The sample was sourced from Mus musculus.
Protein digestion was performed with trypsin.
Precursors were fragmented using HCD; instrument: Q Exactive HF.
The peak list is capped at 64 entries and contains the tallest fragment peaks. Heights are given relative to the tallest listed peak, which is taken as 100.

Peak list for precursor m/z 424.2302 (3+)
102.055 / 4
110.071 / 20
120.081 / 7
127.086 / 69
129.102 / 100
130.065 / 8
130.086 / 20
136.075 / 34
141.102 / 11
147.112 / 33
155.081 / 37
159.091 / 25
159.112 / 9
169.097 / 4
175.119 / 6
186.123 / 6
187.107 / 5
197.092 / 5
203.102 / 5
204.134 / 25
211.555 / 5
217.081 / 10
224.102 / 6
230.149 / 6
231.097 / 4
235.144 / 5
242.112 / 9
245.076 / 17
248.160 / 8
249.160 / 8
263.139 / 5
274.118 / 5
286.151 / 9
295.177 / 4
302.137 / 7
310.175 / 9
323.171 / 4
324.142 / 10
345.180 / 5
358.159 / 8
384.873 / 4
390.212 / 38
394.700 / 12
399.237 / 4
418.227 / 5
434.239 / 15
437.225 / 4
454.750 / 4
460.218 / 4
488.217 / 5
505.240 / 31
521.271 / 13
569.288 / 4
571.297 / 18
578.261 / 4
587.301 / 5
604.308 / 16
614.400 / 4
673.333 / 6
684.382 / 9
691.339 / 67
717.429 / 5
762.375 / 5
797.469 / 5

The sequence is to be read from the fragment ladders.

The precursor at m/z 424.2302 with charge 3+ has a neutral mass of 1269.669 Da.

y-ion ladder, read starting at the C-terminus, from H2O plus a proton (19.018):
y1 147.112: +128.094 = K
y2 248.160: +101.048 = T
y3 434.239: +186.079 = W
y4 571.297: +137.058 = H
y5 684.382: +113.085 = L/I
y6 797.469: +113.087 = L/I
Delta mass, final y ion to intact peptide (MH+): 473.21 = a gap of unknown composition

Reading the b ions from the N-terminus, with a proton (1.007) as the start:
b2 230.149: +229.142 = a mass that would fit K + T
b3 345.180: +115.031 = D
b5 587.301: +242.121 = a mass that would fit E + L/I, or K + N, or N + Q

Joining the ladders at b 345.180 and y 797.469: 129.03 = E

What the steps support is [229.142]DELLHWTK; they leave the rest open. L = Leu or Ile.

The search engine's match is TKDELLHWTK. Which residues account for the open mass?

229.142 Da is TK, whose residues add up to 229.143.
Total: 1269.672 Da calculated, 1269.669 Da from the precursor.

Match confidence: 99%
Ion assignments: {"129.102": "y1-H2O", "147.112": "y1", "159.091": "W immonium", "110.071": "H immonium", "130.086": "y1-NH3", "571.297": "y4", "434.239": "y3", "521.271": "y8++", "286.151": "y4++", "684.382": "y5", "358.159": "DEL internal", "248.160": "y2", "230.149": "b2", "797.469": "y6", "587.301": "b5", "418.227": "precursor-H2O+++", "345.180": "b3", "102.055": "E immonium", "454.750": "y7-H2O++", "399.237": "y6++", "569.288": "b5-H2O"}